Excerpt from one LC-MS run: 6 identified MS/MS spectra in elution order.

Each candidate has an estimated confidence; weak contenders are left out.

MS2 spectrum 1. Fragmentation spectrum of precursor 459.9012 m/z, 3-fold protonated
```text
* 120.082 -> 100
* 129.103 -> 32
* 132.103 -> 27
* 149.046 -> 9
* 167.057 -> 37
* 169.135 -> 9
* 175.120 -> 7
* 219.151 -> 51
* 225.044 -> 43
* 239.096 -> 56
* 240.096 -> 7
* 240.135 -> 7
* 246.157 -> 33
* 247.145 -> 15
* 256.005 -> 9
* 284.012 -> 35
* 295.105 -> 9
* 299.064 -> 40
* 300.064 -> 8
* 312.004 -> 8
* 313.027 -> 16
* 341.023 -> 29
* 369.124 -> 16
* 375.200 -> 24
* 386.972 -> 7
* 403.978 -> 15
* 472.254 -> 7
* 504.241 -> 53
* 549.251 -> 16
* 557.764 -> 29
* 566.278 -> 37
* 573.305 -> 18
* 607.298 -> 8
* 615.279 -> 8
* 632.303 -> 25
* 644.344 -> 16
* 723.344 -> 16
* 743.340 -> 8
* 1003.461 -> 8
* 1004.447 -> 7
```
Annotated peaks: 120.082 imm F, 175.120 y1, 219.151 a2, 246.157 y2, 247.145 b2, 375.200 y3, 504.241 y4, 557.764 b9-H2O++, 566.278 y9++, 607.298 y10-NH3++, 615.279 y5-NH3, 632.303 y5, 743.340 y6-NH3
Top hit: FVKENQQEEAR - firm, 99%
Mods: none
Matched intensity: 44%
Bonds covered: 6 of 10
Neutral mass: 1376.682 Da

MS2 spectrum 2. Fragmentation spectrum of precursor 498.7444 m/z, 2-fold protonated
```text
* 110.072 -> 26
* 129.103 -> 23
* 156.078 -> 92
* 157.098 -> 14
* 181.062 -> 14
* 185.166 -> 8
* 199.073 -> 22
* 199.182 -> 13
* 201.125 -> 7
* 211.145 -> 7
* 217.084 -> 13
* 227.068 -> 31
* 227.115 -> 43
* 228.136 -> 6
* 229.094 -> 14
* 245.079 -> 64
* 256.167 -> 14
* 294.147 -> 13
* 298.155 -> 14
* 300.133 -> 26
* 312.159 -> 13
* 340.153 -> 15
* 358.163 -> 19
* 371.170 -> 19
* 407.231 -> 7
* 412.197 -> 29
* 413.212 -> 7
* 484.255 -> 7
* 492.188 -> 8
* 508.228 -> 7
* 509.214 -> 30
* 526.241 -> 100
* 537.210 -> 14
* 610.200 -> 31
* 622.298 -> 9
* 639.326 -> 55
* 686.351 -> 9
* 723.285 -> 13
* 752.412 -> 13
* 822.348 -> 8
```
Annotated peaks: 110.072 imm H, 156.078 y1, 217.084 a2, 227.068 b2-H2O, 227.115 y2, 228.136 internal-LN, 229.094 internal-NN, 245.079 b2, 298.155 y3, 300.133 internal-NNA, 340.153 b3-H2O, 358.163 b3, 371.170 internal-NNAA, 412.197 y4, 509.214 y5-NH3, 526.241 y5, 622.298 y6-NH3, 639.326 y6, 752.412 y7
Top hit: EDLLNNAAH - firm, 99%
Mods: none
Matched intensity: 71%
Bonds covered: 7 of 8
Neutral mass: 995.474 Da

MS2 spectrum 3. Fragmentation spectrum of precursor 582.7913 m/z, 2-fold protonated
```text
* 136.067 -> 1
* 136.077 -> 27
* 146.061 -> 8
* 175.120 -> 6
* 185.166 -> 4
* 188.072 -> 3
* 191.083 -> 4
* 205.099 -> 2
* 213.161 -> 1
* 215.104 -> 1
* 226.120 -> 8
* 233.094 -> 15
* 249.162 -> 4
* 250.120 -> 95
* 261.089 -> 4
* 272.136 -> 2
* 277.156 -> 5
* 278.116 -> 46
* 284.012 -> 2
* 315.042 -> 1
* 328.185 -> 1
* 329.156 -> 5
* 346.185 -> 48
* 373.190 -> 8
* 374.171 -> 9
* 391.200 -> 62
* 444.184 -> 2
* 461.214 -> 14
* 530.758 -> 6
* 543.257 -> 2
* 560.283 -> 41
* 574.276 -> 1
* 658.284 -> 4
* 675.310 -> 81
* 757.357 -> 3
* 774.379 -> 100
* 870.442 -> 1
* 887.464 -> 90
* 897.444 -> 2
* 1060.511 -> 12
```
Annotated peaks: 136.077 imm Y, 175.120 y1, 185.166 internal-LV-CO, 213.161 internal-LV, 215.104 internal-VD, 249.162 internal-YL-CO, 250.120 a2, 261.089 b2-NH3, 272.136 y2-NH3, 277.156 internal-YL, 278.116 b2, 329.156 y3-NH3, 346.185 y3, 373.190 b3-H2O, 374.171 b3-NH3, 391.200 b3, 444.184 y4-NH3, 461.214 y4, 543.257 y5-NH3, 560.283 y5, 574.276 prec-NH3++, 658.284 y6-NH3, 675.310 y6, 757.357 y7-NH3, 774.379 y7, 870.442 y8-NH3, 887.464 y8
Top hit: NYLVDVDGNR - firm, 99%
Mods: none
Matched intensity: 91%
Bonds covered: 7 of 9
Neutral mass: 1163.568 Da

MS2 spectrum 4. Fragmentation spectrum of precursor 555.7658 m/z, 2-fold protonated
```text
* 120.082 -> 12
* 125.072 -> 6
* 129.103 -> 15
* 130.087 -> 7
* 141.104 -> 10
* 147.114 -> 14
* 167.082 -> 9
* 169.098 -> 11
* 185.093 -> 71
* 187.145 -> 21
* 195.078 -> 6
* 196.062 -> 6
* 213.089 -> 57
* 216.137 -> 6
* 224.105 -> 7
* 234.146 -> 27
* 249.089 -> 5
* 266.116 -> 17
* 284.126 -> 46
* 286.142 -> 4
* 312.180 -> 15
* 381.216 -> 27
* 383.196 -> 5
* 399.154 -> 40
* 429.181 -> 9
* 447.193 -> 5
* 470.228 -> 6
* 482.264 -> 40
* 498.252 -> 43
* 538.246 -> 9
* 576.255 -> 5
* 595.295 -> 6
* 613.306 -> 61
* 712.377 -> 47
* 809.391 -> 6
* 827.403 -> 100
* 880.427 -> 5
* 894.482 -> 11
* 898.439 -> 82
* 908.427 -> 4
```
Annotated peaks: 120.082 imm F, 129.103 y1-H2O, 130.087 y1-NH3, 141.104 internal-PA-CO, 147.114 y1, 169.098 internal-PA, 185.093 a2, 195.078 b2-H2O, 213.089 b2, 216.137 y2-H2O, 234.146 y2, 266.116 b3-H2O, 284.126 b3, 286.142 internal-ADV, 381.216 y3, 383.196 internal-PADV, 399.154 b4, 447.193 internal-DVMT, 482.264 y4, 498.252 y9++, 595.295 y5-H2O, 613.306 y5, 712.377 y6, 809.391 y7-H2O, 827.403 y7, 880.427 y8-H2O, 898.439 y8
Top hit: DPADVMTFSK - firm, 99%
Mods: none
Matched intensity: 87%
Bonds covered: 9 of 9
Neutral mass: 1109.517 Da

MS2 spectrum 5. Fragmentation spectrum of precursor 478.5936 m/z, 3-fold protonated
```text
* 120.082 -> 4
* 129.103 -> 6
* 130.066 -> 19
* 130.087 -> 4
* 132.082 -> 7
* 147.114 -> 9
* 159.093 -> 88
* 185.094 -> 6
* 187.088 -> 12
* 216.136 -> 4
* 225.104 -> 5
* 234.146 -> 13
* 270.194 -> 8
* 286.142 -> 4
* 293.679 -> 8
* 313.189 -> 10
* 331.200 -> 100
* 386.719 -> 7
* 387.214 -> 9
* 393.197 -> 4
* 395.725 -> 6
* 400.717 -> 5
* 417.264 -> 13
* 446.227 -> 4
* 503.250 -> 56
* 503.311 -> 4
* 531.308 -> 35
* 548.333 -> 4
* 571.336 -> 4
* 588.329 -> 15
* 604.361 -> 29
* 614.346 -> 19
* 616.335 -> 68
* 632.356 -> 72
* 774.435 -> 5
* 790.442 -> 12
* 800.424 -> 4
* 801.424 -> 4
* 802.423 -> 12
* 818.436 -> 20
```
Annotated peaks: 120.082 imm F, 129.103 y1-H2O, 130.087 y1-NH3, 147.114 y1, 159.093 imm W, 185.094 internal-PS, 216.136 y2-H2O, 234.146 y2, 270.194 b2, 286.142 internal-LGD, 313.189 y3-H2O, 331.200 y3, 393.197 y7-NH3++, 400.717 b6-H2O++, 417.264 b3, 446.227 y4, 503.250 y5, 503.311 a4, 531.308 b4, 604.361 a5, 614.346 b5-H2O, 616.335 y6, 632.356 b5, 790.442 a6, 800.424 b6-H2O, 818.436 b6
Top hit: RIFNTWLGDPSK - firm, 99%
Mods: none
Matched intensity: 84%
Bonds covered: 10 of 11
Neutral mass: 1432.759 Da

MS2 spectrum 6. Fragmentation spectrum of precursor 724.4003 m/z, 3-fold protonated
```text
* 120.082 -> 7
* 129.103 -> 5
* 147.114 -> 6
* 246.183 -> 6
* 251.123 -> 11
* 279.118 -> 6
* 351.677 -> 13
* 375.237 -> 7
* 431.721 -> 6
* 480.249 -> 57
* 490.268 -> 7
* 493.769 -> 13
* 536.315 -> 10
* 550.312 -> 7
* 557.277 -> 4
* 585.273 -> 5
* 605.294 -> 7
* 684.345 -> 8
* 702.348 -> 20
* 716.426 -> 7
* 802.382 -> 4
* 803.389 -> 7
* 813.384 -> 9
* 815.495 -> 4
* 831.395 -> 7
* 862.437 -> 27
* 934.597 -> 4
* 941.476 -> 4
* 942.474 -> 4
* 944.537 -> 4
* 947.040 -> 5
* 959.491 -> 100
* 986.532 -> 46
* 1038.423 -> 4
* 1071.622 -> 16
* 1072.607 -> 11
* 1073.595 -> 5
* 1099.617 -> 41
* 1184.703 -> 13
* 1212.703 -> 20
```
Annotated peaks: 120.082 imm F, 129.103 y1-H2O, 147.114 y1, 251.123 a2, 279.118 b2, 431.721 y7++, 480.249 y8++, 493.769 b9++, 550.312 b10++, 585.273 internal-PPENF, 684.345 internal-PPENFV, 862.437 y7, 941.476 y8-H2O, 942.474 y8-H2O isotope, 947.040 y17++, 959.491 y8, 986.532 b9, 1071.622 a10, 1099.617 b10, 1184.703 a11, 1212.703 b11
Top hit: MFVNRPALGILPPENFVEK - good, 90%
Mods: none
Matched intensity: 74%
Bonds covered: 6 of 18
Neutral mass: 2170.179 Da

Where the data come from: Taxonomy: Homo sapiens. Tandem mass spectra were obtained by HCD.